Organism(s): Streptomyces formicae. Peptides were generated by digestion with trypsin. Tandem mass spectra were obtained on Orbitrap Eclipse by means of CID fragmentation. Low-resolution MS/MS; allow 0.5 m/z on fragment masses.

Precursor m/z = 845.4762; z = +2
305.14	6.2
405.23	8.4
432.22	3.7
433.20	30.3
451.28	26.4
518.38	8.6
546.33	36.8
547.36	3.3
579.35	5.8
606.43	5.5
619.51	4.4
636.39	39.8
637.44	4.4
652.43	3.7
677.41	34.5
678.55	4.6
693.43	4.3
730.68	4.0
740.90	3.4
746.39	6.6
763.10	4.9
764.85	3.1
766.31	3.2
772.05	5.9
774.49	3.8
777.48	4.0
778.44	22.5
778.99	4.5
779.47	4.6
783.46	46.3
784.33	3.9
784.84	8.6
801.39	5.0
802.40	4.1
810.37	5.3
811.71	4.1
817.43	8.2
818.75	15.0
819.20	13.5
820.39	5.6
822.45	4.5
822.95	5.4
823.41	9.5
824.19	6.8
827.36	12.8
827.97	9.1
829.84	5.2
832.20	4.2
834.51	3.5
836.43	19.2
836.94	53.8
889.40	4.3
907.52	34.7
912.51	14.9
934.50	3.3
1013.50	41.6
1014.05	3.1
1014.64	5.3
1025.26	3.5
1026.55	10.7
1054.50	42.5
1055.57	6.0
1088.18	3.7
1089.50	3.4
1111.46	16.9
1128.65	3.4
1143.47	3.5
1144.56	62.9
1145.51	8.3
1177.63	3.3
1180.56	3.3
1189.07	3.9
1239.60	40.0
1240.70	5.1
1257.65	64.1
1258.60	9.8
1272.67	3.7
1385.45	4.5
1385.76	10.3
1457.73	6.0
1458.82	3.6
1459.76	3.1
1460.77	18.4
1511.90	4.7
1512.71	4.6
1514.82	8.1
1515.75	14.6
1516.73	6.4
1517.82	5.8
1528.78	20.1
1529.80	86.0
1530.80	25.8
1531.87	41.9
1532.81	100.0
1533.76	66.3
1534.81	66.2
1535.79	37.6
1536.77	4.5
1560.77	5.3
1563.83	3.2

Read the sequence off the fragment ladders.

The precursor at m/z 845.4762, charge 2+, has a neutral mass of 1688.938 Da.

Reading from the C-terminal end, the y series starts at water plus a proton (19.018):
y1 451.28: +432.26 = K(+304.21)
y2 579.35: +128.07 = Q
y3 636.39: +57.04 = G
y4 783.46: +147.07 = F
y5 912.51: +129.05 = E
y6 1013.50: +100.99 = T
y7 1144.56: +131.06 = M
y8 1257.65: +113.09 = L/I
From: last y ion; to: whole peptide (MH+); difference: 432.30 = Q with the terminal +304.21

Starting from a proton (1.007), the b series reads from the N-terminus:
b1 433.20: +432.19 = Q with the terminal +304.21
b2 546.33: +113.13 = L/I
b3 677.41: +131.08 = M
b4 778.44: +101.03 = T
b5 907.52: +129.08 = E
b6 1054.50: +146.98 = F
b7 1111.46: +56.96 = G
b8 1239.60: +128.14 = Q
MH+ less water exceeds the last b ion by 432.33, corresponding to K(+304.21)

The match is (tmtpro)-QIMTEFGQK(tmtpro) (calculated mass 1688.942 Da). The masses do not tell L from I, so that choice is not read from the ladders.

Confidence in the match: confident, 99%
Peak assignments: a1 at 405.23 | b1 at 433.20 | y1 at 451.28 | a2 at 518.38 | b2 at 546.33 | b2 isotope at 547.36 | y2 at 579.35 | y3 at 636.39 | y3 isotope at 637.44 | b3 at 677.41 | b3 isotope at 678.55 | y4-NH3 at 766.31 | b4 at 778.44 | y4 at 783.46 | y4 isotope at 784.33 | parent-H2O^2 at 836.43 | b5-H2O at 889.40 | b5 at 907.52 | y5 at 912.51 | y6 at 1013.50 | a6 at 1026.55 | b6 at 1054.50 | b6 isotope at 1055.57 | b7 at 1111.46 | y7 at 1144.56 | y7 isotope at 1145.51 | b8 at 1239.60 | y8 at 1257.65 | y8 isotope at 1258.60